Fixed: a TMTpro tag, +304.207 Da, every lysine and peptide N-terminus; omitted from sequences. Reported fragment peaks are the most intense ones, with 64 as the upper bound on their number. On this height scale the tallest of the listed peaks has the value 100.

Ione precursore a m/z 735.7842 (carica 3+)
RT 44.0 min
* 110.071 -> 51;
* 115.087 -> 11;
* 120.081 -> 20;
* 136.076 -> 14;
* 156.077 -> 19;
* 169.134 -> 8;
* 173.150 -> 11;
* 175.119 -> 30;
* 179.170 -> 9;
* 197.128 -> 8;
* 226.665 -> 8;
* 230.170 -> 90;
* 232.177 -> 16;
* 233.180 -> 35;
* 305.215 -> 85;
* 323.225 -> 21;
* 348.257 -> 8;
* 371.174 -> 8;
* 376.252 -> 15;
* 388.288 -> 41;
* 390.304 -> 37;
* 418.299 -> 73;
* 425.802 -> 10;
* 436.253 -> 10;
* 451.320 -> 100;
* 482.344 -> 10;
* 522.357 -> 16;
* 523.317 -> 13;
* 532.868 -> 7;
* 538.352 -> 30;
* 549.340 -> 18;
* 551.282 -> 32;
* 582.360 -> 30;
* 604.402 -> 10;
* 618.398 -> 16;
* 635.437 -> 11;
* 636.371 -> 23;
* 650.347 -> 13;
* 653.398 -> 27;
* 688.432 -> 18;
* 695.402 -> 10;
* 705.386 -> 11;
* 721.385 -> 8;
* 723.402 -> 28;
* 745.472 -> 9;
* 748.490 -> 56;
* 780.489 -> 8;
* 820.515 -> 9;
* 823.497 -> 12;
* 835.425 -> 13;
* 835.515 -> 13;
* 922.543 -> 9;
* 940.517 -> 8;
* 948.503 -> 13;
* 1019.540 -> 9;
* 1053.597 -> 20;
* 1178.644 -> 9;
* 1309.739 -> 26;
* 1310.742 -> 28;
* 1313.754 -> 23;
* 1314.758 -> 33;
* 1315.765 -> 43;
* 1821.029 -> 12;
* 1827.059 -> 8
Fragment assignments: 305.22 = cleaved tag, 390.30 = a1, 418.30 = b1, 425.80 = b2 2+, 451.32 = y1, 482.34 = b3 2+, 532.87 = b4 2+, 582.36 = y2, 618.40 = b6 2+, 636.37 = y3-NH3, 653.40 = y3, 823.50 = y5, 1178.64 = y9-CH4SO
Likeliest peptide: LKITGNM(ox)GLAMK [near certain]
Elemental formula: C79[13C]21H176N18[15N]6O25S2; Precursor mass error: +4.6 ppm; Share of listed intensity explained: 31%; Protein's organism: Homo sapiens; Observed mass: 2204.331 Da; Stretches of unproven order: G5-N6, G8-L9

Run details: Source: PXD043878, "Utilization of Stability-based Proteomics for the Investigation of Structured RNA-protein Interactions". Derived from Homo sapiens. Sample details: strain: LNCaP; material: nuclear lysate. Protease: trypsin. The measurements used Orbitrap Exploris 480 as the mass spectrometer and HCD for fragmentation.